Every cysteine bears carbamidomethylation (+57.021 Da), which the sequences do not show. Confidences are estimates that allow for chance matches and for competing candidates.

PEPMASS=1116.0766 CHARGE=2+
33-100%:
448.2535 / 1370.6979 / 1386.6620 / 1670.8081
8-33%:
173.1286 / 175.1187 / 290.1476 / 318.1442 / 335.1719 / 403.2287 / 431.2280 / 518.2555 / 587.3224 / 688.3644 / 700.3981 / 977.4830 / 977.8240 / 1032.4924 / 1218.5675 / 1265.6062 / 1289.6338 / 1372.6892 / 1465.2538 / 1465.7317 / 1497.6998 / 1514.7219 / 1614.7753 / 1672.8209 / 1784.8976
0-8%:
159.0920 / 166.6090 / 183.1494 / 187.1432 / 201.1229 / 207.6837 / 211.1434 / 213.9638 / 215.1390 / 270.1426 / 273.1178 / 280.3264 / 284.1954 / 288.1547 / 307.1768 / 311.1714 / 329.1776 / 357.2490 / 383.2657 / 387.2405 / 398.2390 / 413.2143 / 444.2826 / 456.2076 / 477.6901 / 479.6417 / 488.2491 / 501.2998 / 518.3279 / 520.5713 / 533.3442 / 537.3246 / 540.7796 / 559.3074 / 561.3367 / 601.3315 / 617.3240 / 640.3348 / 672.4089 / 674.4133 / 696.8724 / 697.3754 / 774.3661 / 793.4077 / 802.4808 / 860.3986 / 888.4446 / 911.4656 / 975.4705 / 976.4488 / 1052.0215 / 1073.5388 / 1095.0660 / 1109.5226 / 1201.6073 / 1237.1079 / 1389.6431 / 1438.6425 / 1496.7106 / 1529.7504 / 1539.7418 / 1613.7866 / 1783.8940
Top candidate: (+43.01)-KYLLGVQPAWGSAEAVDIDR - strong or K(+43.01)YLLGVQPAWGSAEAVDIDR - very weak
Modified residues: carbamylation on the N-terminus
Protein: Mitochondrial-processing peptidase subunit alpha (PMPCA, Q10713)
Species: Homo sapiens
Identified fragments, assuming the first: y1 at 175.1187; y2 at 290.1476; y3 at 403.2287; y4 at 518.2555; y5 at 617.3240; y6 at 688.3644; y8 at 888.4446; y9 at 975.4705; y10 at 1032.4924; y11 at 1218.5675; y13 at 1386.6620; y14 at 1514.7219; y15 at 1613.7866; y16 at 1670.8081; y17 at 1783.8940; b2 at 335.1719; b3 at 448.2535; b4 at 561.3367; y2-NH3 at 273.1178; y14-H2O at 1496.7106; y14-NH3 at 1497.6998; b2-NH3 at 318.1442; b3-NH3 at 431.2280; b5-NH3 at 601.3315; b6-NH3 at 700.3981; a2 at 307.1768; a4 at 533.3442; LLG internal at 284.1954; LLGV internal at 383.2657; LGVQ internal at 398.2390; W immonium at 159.0920

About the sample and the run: Species sampled: Homo sapiens. Sample conditions: strain: LoVo. Proteolytic enzyme: trypsin. The spectra were recorded with HCD fragmentation.